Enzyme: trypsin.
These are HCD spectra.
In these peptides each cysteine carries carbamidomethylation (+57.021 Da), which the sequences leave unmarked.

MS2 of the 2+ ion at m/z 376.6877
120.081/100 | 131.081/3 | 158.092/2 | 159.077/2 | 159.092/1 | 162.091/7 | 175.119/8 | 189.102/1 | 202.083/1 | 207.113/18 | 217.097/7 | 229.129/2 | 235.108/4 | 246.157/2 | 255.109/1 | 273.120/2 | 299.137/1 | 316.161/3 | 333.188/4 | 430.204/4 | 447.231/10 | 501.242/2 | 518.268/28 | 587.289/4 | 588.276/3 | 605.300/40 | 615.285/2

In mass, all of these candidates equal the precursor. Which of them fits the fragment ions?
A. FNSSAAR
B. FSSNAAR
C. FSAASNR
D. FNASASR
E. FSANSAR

E
The counts of b and y ions that match are 3 for A, 5 for B, 5 for C, 3 for D and 7 for E.

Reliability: very strong
Fragment annotation: 175.119 y1, 246.157 y2, 333.188 y3, 447.231 y4, 518.268 y5, 605.300 y6, 235.108 b2, 158.092 y1-NH3, 229.129 y2-NH3, 316.161 y3-NH3, 430.204 y4-NH3, 501.242 y5-NH3, 587.289 y6-H2O, 588.276 y6-NH3, 217.097 b2-H2O, 207.113 a2, 131.081 int SA-CO, 159.077 int SA, 202.083 int NS, 255.109 int SAN-H2O, 273.120 int SAN, 120.081 immonium F